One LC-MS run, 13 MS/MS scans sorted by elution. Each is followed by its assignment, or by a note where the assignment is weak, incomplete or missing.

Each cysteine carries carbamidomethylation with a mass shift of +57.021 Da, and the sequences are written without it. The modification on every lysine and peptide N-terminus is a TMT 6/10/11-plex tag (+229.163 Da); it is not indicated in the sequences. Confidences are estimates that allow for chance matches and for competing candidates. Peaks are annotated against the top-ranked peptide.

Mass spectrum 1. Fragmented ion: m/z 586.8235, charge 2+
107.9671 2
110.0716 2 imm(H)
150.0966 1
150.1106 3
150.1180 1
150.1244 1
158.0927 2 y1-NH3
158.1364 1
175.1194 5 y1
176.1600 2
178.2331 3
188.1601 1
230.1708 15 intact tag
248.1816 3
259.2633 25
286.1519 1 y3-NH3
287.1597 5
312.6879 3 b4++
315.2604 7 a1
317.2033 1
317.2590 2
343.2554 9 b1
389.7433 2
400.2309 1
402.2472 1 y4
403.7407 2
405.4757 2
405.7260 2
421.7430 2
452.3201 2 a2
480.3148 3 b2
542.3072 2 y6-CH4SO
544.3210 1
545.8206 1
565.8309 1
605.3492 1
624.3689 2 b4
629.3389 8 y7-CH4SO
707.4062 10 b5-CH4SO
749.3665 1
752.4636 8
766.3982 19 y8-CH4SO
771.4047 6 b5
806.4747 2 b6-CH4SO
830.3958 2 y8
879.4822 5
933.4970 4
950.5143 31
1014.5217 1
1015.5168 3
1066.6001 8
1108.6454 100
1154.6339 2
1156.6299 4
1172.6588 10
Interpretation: IHSGM[Oxidation]VAGR
Confidence in the match: highly likely, 90%

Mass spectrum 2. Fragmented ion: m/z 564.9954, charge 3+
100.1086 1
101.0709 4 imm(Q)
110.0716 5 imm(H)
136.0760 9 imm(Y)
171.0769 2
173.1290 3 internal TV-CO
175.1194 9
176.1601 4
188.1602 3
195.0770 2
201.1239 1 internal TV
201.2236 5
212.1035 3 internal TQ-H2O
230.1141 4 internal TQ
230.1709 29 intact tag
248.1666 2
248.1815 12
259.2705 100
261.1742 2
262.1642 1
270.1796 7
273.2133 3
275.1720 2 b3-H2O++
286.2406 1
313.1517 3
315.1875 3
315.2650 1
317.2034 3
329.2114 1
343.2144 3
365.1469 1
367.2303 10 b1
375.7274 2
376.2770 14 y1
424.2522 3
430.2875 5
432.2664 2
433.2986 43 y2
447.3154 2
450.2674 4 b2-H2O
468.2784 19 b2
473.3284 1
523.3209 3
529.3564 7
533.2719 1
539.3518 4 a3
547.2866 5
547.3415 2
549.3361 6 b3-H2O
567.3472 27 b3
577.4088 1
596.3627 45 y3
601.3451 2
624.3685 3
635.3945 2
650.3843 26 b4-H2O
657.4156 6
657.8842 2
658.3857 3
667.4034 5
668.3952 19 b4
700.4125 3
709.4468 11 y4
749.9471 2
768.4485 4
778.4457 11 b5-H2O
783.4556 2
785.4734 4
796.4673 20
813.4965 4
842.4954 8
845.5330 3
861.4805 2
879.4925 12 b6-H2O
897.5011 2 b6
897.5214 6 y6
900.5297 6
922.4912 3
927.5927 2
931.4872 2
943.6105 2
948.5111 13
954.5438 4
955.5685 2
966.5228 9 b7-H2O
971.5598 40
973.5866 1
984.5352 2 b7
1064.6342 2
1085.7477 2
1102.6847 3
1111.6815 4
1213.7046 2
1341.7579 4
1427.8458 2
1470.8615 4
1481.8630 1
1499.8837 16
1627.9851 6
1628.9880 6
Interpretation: HTVTQTSLYGK
Confidence in the match: almost certain, 99%

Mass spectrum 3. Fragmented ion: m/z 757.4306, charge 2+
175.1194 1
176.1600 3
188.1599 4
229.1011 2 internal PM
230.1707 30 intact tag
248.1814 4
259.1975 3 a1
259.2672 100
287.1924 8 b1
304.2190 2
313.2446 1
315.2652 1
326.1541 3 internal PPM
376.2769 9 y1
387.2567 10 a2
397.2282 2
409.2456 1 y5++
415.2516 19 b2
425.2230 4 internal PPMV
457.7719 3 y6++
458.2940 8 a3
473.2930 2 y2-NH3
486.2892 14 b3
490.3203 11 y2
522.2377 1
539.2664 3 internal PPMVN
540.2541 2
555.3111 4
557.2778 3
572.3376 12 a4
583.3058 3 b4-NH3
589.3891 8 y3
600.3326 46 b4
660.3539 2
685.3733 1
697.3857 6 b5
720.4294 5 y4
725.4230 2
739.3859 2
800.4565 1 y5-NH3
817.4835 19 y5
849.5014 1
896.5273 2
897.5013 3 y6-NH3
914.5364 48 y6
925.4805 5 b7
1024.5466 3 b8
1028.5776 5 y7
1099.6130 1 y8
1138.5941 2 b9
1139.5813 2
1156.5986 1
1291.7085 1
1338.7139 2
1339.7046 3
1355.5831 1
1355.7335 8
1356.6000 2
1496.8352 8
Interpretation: GQANPPMVNK
Confidence in the match: almost certain, 99%

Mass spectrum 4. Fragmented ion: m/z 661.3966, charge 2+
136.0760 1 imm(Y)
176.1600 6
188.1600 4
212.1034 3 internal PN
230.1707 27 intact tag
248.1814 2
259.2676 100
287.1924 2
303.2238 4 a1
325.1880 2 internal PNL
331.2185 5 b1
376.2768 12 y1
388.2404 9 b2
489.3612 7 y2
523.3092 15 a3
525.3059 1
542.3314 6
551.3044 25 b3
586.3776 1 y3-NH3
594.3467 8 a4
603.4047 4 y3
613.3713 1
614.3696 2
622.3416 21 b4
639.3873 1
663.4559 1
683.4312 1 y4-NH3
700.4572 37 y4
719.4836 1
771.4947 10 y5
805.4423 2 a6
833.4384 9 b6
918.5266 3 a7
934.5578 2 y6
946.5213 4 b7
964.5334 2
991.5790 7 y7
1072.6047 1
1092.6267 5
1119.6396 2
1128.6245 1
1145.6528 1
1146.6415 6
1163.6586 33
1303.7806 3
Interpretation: TGYAPNLK
Confidence in the match: almost certain, 99%

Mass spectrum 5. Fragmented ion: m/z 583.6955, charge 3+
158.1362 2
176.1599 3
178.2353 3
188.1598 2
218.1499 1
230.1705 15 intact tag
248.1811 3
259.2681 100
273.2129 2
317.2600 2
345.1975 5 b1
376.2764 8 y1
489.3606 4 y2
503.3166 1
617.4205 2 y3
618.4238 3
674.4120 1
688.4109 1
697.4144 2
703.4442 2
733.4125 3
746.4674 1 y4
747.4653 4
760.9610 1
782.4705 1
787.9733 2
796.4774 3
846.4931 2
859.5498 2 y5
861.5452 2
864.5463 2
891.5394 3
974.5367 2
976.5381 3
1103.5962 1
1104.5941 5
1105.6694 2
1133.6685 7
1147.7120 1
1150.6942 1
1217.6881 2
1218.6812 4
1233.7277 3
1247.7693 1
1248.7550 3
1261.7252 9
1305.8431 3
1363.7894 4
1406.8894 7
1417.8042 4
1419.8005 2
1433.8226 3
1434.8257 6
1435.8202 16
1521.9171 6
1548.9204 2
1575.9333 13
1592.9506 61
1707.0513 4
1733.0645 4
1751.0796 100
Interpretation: DTSKLEQIK
Confidence in the match: highly likely, 90%

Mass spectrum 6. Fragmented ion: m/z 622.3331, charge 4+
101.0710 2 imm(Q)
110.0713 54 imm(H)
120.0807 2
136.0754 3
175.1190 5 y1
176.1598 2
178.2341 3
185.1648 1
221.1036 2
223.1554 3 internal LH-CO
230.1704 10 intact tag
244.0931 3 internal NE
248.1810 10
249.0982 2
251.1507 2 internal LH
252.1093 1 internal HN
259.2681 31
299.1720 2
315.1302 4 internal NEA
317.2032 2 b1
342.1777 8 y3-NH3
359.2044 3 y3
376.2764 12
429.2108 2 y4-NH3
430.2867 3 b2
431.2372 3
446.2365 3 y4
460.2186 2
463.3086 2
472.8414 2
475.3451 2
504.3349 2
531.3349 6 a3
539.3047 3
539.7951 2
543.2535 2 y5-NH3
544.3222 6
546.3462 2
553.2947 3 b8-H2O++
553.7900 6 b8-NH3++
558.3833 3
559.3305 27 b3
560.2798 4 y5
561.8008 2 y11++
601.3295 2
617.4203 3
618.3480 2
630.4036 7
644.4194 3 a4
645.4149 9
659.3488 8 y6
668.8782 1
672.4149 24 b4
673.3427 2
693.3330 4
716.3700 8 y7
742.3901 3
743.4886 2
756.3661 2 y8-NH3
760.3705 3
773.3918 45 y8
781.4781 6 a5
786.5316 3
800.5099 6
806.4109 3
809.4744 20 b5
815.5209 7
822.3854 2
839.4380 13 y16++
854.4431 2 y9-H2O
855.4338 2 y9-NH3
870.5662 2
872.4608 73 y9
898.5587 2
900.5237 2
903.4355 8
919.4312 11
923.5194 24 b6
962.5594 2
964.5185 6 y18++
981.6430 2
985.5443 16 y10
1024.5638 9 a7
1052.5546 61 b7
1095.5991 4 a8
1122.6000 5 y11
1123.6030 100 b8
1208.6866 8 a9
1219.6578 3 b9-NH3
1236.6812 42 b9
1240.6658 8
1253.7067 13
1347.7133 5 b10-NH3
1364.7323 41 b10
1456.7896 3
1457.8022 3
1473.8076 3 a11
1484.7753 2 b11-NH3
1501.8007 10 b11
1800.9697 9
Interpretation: SIELHNEALQHIVGGVNSPSR
Confidence in the match: highly likely, 90%

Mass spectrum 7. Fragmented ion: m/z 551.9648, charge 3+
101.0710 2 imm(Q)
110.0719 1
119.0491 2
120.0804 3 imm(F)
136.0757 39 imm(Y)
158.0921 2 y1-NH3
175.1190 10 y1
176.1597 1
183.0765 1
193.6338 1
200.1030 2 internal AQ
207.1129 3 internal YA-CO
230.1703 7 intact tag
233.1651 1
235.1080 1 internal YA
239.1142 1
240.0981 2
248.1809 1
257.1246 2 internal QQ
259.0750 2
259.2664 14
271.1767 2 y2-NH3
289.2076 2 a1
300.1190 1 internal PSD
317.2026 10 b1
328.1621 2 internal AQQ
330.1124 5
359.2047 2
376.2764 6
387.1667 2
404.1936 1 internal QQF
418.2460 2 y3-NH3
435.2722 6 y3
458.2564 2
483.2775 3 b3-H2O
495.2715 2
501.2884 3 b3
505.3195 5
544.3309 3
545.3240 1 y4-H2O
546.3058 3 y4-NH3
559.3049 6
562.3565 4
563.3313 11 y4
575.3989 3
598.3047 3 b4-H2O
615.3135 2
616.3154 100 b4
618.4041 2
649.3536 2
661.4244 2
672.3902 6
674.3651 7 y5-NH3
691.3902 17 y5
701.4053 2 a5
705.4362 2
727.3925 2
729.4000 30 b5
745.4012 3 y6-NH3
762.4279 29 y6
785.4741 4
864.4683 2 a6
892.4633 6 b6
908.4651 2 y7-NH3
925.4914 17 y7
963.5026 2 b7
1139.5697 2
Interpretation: SPSDIYAQQFLR
Confidence in the match: almost certain, 99%

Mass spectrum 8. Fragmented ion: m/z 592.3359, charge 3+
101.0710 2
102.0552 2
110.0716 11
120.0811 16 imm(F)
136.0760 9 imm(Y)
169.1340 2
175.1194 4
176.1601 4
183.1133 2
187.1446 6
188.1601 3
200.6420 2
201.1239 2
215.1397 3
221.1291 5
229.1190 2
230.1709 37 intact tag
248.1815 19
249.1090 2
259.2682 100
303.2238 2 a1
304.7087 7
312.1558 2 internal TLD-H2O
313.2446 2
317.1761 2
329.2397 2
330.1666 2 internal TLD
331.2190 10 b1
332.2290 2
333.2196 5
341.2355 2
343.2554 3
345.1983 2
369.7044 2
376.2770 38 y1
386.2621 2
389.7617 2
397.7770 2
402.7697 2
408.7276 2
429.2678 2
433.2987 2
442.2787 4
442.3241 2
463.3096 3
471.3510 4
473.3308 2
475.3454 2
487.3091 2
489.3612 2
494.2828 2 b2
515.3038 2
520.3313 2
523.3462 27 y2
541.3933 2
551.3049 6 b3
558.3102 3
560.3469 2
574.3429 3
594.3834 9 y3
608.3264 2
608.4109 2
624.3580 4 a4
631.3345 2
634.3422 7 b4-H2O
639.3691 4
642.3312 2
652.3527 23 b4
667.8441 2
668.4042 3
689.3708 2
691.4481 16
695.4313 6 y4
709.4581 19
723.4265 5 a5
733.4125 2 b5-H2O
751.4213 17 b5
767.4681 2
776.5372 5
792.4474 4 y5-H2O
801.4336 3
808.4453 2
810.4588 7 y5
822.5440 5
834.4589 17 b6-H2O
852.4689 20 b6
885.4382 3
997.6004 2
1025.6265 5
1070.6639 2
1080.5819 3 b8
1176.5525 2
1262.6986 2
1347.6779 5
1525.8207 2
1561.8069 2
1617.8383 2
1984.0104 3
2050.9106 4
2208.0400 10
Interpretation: TYGTVTLDTAFK
Confidence in the match: almost certain, 99%

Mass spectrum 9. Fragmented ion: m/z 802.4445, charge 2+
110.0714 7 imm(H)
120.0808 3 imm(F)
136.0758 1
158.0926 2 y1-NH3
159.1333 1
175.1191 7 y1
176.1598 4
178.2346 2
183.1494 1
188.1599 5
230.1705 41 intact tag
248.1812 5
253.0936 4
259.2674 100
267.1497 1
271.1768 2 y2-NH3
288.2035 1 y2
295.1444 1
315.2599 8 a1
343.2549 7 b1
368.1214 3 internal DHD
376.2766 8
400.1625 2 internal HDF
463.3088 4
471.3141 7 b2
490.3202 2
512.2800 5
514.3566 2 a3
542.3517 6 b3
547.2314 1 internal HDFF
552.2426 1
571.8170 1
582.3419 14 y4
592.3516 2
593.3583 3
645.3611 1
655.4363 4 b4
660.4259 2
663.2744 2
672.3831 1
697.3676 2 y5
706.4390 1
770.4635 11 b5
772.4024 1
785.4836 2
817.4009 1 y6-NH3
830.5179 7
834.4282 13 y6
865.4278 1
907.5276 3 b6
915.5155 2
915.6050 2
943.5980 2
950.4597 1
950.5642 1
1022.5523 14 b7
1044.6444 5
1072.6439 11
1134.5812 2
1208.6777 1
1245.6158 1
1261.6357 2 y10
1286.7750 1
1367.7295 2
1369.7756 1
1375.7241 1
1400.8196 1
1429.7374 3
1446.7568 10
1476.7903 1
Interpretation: IQAIDHDFFLR
Confidence in the match: less likely, 35%
Alternatives: LQAIDHDFFIR [less likely, 30%]; IQAIDHDFFIR [less likely, 30%]

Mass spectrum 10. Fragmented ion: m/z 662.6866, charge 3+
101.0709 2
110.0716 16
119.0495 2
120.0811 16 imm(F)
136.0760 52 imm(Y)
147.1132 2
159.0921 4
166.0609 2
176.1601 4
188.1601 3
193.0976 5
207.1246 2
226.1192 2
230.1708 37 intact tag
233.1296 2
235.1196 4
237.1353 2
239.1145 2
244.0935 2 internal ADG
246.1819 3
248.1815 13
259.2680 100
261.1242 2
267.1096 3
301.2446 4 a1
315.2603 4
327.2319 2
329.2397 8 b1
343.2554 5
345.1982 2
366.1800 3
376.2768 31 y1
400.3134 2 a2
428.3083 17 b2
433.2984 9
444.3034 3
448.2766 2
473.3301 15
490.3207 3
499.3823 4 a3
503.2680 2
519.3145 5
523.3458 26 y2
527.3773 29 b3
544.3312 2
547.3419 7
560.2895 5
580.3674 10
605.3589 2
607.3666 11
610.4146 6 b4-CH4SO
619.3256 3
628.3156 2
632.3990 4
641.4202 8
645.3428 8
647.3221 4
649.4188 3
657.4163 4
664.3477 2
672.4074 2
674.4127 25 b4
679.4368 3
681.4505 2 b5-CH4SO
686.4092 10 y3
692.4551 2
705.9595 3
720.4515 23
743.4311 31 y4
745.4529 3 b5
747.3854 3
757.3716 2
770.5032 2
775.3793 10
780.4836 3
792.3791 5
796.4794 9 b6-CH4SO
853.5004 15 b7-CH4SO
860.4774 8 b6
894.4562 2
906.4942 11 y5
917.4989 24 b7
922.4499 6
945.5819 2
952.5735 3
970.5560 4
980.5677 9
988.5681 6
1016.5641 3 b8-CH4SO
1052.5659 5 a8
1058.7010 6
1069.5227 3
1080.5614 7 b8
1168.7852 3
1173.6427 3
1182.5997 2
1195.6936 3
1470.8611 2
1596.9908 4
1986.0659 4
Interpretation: VVVM[Oxidation]ADGYYGYFK
Confidence in the match: almost certain, 99%

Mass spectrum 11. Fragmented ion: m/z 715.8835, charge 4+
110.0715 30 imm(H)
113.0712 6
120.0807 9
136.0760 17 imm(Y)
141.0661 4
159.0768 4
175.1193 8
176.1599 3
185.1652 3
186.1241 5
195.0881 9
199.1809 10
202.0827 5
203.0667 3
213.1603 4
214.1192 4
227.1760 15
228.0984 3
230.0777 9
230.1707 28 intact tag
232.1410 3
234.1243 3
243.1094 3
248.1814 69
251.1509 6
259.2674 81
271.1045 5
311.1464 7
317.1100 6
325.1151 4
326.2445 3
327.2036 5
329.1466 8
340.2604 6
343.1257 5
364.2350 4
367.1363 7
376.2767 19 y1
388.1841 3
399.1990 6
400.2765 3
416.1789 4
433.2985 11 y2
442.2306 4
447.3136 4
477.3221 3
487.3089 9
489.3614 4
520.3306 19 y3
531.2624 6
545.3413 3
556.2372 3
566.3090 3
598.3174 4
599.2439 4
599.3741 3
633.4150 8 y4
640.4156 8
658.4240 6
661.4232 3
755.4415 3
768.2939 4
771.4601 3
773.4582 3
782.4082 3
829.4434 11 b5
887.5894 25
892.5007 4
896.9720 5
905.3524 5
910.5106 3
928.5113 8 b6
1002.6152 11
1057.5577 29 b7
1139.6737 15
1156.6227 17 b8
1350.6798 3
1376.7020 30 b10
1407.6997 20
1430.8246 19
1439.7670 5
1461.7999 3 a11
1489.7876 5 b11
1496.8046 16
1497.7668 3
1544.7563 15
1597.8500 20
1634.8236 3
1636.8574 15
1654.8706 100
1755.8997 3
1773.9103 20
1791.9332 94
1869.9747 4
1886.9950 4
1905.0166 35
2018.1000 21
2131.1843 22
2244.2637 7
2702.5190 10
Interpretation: AIYHDVEVYGIYNGYAGLISGK
Confidence in the match: highly likely, 90%

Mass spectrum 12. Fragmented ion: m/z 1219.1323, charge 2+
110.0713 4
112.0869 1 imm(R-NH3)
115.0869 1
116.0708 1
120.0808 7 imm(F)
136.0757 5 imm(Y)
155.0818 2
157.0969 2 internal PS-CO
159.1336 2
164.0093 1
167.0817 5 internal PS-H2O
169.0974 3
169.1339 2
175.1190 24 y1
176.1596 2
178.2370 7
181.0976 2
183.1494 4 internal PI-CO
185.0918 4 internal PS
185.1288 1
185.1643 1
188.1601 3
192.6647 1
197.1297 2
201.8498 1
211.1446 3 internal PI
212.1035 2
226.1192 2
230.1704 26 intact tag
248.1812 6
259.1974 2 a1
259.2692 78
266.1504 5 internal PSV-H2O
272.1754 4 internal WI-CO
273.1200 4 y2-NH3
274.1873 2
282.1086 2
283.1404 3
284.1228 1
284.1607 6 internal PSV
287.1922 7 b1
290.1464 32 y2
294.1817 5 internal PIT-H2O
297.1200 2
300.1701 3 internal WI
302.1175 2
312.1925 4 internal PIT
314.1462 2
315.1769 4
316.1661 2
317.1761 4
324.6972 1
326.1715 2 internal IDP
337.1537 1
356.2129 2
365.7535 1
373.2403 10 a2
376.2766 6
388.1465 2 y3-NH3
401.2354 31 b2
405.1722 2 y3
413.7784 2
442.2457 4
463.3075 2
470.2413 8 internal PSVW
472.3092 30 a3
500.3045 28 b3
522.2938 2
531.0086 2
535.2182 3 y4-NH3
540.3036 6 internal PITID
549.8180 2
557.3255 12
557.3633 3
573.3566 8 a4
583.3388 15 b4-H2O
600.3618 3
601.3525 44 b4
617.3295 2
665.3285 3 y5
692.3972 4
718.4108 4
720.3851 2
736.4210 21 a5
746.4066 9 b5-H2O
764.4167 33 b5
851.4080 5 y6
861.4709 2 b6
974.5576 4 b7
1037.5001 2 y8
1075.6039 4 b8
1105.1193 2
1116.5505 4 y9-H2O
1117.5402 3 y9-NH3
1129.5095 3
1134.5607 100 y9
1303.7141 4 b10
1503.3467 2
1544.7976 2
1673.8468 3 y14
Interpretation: GNVTYPITIDPSVWIFDDR
Confidence in the match: almost certain, 99%

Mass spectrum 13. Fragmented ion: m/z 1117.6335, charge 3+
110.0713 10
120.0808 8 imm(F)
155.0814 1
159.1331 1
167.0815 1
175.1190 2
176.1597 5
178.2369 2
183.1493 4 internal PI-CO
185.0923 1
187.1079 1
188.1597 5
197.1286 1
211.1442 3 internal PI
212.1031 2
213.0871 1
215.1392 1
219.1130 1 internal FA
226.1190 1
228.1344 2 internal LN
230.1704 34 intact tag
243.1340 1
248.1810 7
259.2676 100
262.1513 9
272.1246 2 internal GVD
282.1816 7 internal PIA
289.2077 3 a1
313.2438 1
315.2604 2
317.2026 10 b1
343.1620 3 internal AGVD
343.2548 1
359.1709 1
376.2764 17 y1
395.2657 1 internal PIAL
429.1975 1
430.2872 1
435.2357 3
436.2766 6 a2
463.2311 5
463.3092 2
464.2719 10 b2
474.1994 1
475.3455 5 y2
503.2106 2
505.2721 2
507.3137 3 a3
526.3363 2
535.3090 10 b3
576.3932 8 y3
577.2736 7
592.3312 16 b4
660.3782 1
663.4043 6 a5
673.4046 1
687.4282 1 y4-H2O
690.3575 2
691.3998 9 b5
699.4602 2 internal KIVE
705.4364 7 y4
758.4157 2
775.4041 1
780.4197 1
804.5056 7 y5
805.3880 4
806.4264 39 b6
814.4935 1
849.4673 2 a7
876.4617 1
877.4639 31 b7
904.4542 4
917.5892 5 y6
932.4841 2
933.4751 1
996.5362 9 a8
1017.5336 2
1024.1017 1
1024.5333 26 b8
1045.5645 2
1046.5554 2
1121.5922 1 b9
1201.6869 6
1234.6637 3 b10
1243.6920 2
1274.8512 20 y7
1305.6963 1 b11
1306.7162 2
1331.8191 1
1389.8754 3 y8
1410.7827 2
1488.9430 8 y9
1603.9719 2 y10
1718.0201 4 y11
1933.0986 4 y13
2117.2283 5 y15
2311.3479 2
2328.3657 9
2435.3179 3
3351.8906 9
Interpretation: SFAGVDAFPIALNTNDVDKIVETVK
Confidence in the match: almost certain, 99%

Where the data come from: The sample originates from Bacillus subtilis PY79. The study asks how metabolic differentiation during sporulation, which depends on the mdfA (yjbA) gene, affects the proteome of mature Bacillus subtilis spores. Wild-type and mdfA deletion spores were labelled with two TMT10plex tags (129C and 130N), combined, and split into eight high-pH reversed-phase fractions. Sample conditions: strain: PY79; material: mature spores; extract: high pH reversed-phase peptide fraction; fraction: 5. The digestion used trypsin. Acquired on Orbitrap Fusion.